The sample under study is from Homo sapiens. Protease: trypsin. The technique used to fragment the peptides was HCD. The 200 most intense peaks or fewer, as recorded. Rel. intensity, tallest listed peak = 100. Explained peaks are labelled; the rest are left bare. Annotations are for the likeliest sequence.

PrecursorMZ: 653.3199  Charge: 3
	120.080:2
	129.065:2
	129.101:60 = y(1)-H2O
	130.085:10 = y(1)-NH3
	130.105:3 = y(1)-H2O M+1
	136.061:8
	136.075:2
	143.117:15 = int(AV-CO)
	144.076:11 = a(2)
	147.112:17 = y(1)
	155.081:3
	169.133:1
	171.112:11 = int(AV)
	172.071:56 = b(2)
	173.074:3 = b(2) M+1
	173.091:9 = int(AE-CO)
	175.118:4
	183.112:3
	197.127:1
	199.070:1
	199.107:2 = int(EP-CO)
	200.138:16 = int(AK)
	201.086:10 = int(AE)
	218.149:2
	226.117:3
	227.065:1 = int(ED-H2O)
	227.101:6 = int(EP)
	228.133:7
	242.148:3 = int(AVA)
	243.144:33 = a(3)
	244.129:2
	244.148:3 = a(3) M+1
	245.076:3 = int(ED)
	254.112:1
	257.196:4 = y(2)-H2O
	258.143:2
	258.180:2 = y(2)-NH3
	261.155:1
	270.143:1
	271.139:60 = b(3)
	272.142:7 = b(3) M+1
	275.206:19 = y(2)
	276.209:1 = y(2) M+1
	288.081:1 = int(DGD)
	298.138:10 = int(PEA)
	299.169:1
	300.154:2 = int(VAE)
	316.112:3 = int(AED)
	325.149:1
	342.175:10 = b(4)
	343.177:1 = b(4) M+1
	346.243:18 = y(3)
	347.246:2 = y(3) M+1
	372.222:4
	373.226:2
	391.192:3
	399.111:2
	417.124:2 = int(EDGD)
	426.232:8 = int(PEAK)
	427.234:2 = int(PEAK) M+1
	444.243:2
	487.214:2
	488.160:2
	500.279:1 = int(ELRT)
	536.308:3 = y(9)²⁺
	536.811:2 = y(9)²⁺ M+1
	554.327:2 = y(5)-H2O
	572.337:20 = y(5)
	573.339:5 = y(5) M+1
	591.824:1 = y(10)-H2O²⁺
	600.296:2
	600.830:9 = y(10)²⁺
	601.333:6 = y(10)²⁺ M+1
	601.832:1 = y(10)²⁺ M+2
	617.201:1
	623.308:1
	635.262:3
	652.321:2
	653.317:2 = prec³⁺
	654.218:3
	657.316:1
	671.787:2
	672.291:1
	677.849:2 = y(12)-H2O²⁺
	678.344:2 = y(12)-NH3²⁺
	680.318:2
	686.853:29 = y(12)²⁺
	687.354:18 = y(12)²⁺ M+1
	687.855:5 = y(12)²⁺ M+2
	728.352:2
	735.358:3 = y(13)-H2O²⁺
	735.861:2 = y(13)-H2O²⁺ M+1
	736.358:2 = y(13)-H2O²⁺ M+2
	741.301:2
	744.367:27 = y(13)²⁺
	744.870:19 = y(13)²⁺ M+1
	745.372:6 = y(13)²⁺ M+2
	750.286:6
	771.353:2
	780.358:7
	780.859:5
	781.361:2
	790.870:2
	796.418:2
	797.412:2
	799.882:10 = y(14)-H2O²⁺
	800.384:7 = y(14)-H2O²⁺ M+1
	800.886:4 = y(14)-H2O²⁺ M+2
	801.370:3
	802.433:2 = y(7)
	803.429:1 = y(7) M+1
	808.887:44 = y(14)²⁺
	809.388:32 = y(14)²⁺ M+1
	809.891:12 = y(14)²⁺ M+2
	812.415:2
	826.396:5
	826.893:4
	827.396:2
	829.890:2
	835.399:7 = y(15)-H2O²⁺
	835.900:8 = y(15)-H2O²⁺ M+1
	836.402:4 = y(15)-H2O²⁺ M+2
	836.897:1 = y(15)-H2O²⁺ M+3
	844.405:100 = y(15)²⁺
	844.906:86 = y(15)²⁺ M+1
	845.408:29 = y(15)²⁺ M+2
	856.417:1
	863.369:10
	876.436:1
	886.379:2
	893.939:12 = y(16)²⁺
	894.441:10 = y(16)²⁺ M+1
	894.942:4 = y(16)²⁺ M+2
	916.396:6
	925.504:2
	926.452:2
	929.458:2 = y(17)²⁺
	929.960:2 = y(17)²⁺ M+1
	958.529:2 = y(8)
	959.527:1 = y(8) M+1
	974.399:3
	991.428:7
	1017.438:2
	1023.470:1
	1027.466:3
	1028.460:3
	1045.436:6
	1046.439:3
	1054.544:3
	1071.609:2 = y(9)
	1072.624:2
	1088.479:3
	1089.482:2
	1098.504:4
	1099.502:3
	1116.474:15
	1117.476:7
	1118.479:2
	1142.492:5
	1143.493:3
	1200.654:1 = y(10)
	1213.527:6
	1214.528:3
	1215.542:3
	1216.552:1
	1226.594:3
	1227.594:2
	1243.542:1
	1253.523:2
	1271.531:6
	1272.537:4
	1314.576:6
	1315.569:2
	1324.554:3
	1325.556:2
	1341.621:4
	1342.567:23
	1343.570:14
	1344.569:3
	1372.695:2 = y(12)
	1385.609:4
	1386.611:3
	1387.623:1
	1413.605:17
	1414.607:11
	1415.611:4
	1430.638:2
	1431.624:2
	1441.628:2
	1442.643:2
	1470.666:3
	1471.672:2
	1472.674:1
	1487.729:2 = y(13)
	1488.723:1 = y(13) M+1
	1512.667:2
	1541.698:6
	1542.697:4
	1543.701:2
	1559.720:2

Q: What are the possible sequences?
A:
* (+43.01)-GAVAEDGDELRTEPEAKK, 0.99

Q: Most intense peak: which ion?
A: What appears at m/z 844.405 is y(15)²⁺, namely the last 15 residues (AEDGDELRTEPEAKK), charge 2+.